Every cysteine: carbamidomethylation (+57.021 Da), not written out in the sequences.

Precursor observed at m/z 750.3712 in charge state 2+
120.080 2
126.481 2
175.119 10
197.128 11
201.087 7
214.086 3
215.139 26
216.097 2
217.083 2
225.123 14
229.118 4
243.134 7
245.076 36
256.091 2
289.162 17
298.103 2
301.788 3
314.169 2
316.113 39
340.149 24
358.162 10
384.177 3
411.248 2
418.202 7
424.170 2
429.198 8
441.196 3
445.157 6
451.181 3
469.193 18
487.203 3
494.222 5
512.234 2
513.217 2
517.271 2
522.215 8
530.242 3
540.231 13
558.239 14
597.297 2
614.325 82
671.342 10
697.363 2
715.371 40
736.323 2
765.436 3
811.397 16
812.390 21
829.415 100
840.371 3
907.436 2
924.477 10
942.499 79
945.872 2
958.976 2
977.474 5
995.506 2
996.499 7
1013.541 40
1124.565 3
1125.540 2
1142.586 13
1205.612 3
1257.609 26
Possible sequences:
1. ELDEALNTPVENR [99%]
Mods: none
Theoretical neutral mass: 1498.7264 Da
Matched intensity: 90%
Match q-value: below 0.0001
Source protein: Endonuclease/exonuclease/phosphatase domain-containing protein (SMACR_09308, A0A8S8ZQK6)
Position in protein: 546-558
Protein's organism: Sordaria macrospora
Measured neutral mass: 1498.728 Da
Order taken from the database: E1-L2
Assignments:
120.080 2 ?
126.481 2 ?
175.119 10 y1
197.128 11 internal-PV
201.087 7 internal-EA
214.086 3 ?
215.139 26 a2
216.097 2 internal-NT
217.083 2 internal-DE-CO
225.123 14 b2-H2O
229.118 4 internal-LD
243.134 7 b2
245.076 36 internal-DE
256.091 2 ?
289.162 17 y2
298.103 2 internal-DEA-H2O
301.788 3 ?
314.169 2 internal-EAL
316.113 39 internal-DEA
340.149 24 b3-H2O
358.162 10 b3
384.177 3 ?
411.248 2 ?
418.202 7 y3
424.170 2 ?
429.198 8 internal-LDEA
441.196 3 ?
445.157 6 ?
451.181 3 ?
469.193 18 b4-H2O
487.203 3 b4
494.222 5 ?
512.234 2 ?
513.217 2 ?
517.271 2 y4
522.215 8 ?
530.242 3 a5
540.231 13 b5-H2O
558.239 14 b5
597.297 2 y5-NH3
614.325 82 y5
671.342 10 ?
697.363 2 y6-H2O
715.371 40 y6
736.323 2 ?
765.436 3 ?
811.397 16 y7-H2O
812.390 21 y7-NH3
829.415 100 y7
840.371 3 ?
907.436 2 ?
924.477 10 y8-H2O
942.499 79 y8
945.872 2 ?
958.976 2 ?
977.474 5 ?
995.506 2 ?
996.499 7 y9-NH3
1013.541 40 y9
1124.565 3 y10-H2O
1125.540 2 y10-NH3
1142.586 13 y10
1205.612 3 ?
1257.609 26 y11

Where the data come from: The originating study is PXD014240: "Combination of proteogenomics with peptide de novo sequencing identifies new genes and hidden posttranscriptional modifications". Species: Sordaria macrospora. Recorded for this sample: strain: R19027 (wild type); genotype: wild type; genome: PRJNA391581; material: mycelium; time: 7 days; medium: BMM liquid medium; method: trypsin digestion, pH 8. The protein sample was treated with trypsin for digestion.